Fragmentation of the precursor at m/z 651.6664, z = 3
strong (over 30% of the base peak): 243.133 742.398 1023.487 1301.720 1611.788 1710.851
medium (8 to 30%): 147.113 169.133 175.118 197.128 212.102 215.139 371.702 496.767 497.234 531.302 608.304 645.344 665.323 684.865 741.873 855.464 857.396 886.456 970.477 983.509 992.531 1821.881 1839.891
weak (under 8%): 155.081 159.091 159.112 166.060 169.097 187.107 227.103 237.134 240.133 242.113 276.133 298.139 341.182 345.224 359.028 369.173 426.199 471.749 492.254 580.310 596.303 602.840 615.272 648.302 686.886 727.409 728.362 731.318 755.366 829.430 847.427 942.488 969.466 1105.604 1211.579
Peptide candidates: {"LEVEDRDLPGSPNWVAR": 0.99}
Modifications: none
Error: +1.1 ppm
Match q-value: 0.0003
Protein match: Cadherin-15 (CDH15, P55291)
Residues: 281-297
Order taken from the database: D5-D7, V15-A16
Fragment annotation:
- y1, 175.118
- y3, 345.224
- y4, 531.302
- y5, 645.344
- y6, 742.398
- y6^2+, 371.702
- y7, 829.430
- y8, 886.456
- y9, 983.509
- y9^2+, 492.254
- y13^2+, 741.873
- y14, 1611.788
- y15, 1710.851
- y16, 1839.891
- b2, 243.133
- b7, 857.396
- b8, 970.477
- b11, 1211.579
- y16-H2O, 1821.881
- a2, 215.139
- a8, 942.488
- internal PG, 155.081
- internal PN, 212.102
- internal PGS, 242.113
- imm(W), 159.091

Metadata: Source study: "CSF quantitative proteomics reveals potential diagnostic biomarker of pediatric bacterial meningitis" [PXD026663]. Material from Homo sapiens was analysed. Experimental condition: material: cerebrospinal fluid. enzyme=trypsin. Mass spectrometer used: Q Exactive. Processing: isotope clusters collapsed and converted to charge 1; other peaks left as measured.